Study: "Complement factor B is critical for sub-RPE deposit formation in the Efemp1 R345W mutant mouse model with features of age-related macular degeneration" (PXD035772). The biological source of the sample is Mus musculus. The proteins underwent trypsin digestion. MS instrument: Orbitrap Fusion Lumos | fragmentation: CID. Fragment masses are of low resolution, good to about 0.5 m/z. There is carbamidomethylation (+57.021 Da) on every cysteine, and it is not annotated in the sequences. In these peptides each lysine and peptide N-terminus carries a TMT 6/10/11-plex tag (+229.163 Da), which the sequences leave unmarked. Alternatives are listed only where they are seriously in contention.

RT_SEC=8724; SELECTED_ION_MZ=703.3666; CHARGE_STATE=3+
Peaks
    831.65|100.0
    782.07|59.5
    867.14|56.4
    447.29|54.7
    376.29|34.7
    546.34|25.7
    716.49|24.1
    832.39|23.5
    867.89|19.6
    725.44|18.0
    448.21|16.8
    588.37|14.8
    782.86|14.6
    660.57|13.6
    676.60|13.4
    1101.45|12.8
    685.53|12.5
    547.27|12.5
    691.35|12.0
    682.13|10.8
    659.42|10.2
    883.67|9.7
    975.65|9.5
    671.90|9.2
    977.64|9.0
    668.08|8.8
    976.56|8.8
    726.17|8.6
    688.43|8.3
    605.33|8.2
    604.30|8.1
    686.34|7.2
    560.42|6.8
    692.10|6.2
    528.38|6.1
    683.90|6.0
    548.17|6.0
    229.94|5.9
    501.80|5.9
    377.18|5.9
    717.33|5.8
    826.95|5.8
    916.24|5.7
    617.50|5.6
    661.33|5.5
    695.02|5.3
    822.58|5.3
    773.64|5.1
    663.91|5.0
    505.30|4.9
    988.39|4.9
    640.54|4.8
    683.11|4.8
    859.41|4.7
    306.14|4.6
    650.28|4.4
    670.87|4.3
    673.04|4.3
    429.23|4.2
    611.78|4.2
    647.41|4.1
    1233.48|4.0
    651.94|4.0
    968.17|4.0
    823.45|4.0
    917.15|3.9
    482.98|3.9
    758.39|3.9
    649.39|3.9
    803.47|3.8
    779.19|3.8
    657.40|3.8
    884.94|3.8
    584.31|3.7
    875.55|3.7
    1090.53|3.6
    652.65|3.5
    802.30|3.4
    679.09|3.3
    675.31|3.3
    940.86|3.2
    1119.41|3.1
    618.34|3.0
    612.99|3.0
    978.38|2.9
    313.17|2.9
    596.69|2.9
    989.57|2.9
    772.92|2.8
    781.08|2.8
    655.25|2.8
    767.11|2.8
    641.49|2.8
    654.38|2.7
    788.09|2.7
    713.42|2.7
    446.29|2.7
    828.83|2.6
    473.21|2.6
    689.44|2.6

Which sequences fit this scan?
{"LEEEEEMNSELVAK": "firm"}

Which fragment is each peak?
376.29 is y1, 377.18 is y1 isotope, 447.29 is y2, 448.21 is y2 isotope, 546.34 is y3, 547.27 is y3 isotope, 659.42 is y4, 716.49 is b10-18(2+), 725.44 is b10(2+), 782.07 is b11(2+), 831.65 is b12(2+), 859.41 is b5, 867.14 is b13(2+), 875.55 is y6, 883.67 is y13(2+), 988.39 is b6, 1101.45 is b7-18, 1119.41 is b7, 1233.48 is b8

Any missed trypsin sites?
Zero.

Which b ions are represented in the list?
b5, b6, b7, b8, b10, b11, b12 and b13.

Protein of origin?
Myosin, heavy polypeptide 13, skeletal muscle (Myh13, B1AR69), residues 930 to 943.

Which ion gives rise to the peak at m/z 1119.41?
The peak at m/z 1119.41 comes from b7, that is, the first 7 residues (LEEEEEM), charge 1+.